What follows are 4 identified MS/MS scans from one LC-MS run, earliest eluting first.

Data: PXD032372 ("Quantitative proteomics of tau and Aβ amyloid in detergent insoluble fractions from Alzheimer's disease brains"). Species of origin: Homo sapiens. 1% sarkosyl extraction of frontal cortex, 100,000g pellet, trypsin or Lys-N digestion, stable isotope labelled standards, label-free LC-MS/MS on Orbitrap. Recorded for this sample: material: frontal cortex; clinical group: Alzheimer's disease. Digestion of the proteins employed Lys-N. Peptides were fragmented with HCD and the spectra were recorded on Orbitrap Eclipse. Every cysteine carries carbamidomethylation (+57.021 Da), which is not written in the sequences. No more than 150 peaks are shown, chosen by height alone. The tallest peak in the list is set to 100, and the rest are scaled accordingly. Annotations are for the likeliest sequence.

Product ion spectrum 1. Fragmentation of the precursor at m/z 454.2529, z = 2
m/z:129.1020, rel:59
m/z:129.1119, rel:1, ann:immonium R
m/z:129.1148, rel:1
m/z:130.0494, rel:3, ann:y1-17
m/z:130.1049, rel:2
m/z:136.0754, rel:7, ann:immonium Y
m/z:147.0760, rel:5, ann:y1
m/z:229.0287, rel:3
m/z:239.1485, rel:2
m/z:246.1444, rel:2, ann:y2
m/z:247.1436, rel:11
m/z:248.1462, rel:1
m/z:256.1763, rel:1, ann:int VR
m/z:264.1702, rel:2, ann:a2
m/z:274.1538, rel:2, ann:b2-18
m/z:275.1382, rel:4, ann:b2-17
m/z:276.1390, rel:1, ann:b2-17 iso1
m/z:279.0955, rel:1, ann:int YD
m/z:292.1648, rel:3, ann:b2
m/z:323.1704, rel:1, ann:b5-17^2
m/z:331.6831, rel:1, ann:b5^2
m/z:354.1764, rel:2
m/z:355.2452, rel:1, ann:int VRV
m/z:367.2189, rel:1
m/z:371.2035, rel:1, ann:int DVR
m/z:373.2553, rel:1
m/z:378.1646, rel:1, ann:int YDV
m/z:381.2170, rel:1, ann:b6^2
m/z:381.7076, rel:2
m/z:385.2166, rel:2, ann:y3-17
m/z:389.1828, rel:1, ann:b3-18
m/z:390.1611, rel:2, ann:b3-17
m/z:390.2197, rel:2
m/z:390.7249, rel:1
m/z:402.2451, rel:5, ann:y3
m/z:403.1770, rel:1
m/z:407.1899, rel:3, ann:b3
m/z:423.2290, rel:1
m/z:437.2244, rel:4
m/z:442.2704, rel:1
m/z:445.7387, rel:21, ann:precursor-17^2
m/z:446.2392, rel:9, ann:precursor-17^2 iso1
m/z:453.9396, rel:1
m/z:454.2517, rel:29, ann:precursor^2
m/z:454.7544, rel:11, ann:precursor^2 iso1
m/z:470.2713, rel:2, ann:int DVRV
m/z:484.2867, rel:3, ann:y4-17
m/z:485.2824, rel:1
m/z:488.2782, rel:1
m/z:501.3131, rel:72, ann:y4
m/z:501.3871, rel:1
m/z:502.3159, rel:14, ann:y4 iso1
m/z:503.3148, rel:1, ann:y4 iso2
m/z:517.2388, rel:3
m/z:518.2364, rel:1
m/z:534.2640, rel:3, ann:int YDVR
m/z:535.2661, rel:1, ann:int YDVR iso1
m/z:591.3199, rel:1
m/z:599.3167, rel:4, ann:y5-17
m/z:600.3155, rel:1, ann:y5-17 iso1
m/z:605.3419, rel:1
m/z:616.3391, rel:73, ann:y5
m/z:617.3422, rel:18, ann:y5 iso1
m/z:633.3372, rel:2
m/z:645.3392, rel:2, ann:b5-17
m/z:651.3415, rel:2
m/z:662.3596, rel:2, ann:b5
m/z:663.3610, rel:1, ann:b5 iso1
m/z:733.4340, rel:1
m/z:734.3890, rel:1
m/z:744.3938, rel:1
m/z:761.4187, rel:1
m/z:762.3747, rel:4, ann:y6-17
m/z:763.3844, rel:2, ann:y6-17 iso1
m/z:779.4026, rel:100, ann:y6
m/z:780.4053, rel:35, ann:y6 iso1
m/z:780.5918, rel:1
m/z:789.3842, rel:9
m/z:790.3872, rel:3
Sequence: KYDVRVQ
Match confidence: 99%
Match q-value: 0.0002

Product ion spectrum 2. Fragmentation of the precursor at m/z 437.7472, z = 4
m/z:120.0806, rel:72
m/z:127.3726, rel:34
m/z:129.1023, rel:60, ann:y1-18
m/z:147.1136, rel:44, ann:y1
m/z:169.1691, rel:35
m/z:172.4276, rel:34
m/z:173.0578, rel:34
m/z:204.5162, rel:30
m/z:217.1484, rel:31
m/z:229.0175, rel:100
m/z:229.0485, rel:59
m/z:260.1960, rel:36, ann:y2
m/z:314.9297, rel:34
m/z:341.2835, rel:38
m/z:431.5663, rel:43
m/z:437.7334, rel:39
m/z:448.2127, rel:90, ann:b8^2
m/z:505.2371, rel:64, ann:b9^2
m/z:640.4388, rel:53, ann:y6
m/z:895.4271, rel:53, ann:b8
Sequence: KHNELTGDNVGPLILK
Match confidence: 90%
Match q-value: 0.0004

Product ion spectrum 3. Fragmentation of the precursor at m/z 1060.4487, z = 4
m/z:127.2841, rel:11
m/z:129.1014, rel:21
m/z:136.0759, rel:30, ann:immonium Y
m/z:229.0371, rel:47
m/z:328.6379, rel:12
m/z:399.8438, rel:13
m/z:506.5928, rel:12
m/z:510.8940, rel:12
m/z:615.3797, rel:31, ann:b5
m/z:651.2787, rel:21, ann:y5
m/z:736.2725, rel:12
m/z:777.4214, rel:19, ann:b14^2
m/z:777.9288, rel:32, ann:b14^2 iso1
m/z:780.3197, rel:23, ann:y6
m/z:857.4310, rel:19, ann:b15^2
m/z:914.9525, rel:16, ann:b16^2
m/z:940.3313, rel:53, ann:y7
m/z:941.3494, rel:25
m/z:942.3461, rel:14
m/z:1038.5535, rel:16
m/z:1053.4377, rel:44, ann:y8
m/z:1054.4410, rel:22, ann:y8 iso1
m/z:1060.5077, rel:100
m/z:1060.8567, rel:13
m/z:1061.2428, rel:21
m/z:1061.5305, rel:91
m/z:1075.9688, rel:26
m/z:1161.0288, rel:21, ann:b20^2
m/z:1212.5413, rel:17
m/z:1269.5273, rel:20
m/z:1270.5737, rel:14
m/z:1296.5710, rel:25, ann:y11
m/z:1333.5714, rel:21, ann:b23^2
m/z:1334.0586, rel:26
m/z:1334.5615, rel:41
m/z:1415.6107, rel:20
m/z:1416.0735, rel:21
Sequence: KPLYIPSNRVNDGVCDCCDGTDEYNSGVICENTCKE
Match confidence: 90%
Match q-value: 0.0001

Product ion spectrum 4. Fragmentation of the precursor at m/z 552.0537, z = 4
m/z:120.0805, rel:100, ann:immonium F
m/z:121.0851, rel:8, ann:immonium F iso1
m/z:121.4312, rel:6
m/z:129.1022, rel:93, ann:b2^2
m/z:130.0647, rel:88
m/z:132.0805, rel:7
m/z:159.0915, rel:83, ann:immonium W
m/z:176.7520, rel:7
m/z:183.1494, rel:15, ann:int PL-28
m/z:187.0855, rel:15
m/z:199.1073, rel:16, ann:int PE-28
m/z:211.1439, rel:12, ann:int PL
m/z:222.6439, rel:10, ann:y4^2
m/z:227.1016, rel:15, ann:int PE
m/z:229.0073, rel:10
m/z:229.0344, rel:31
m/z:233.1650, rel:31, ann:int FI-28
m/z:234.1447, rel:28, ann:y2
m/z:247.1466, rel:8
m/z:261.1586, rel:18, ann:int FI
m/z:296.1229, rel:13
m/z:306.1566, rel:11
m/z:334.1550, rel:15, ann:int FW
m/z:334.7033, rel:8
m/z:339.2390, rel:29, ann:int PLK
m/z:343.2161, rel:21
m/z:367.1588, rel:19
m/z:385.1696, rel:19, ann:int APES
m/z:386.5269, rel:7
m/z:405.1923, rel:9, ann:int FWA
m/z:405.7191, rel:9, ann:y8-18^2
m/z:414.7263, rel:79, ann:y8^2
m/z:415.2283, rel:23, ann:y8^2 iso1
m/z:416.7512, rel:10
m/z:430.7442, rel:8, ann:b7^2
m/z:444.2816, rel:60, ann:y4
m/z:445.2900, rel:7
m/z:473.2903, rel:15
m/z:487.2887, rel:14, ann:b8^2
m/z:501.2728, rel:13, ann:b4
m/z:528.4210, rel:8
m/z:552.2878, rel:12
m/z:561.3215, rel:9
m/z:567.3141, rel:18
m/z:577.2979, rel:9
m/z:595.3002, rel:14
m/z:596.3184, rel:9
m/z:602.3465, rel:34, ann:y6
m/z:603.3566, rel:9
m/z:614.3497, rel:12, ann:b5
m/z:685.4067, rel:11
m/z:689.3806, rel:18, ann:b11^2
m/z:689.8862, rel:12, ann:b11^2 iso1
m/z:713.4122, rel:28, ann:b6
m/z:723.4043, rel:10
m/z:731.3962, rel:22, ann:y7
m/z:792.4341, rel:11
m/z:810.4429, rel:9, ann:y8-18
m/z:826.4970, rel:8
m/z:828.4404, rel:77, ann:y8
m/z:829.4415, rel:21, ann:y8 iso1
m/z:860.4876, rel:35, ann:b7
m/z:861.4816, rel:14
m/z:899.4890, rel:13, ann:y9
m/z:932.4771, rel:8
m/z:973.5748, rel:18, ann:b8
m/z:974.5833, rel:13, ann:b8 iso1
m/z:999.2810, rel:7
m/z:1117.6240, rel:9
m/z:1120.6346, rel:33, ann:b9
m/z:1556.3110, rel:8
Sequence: KKEDLVFIFWAPESAPLKS
Match confidence: 99%
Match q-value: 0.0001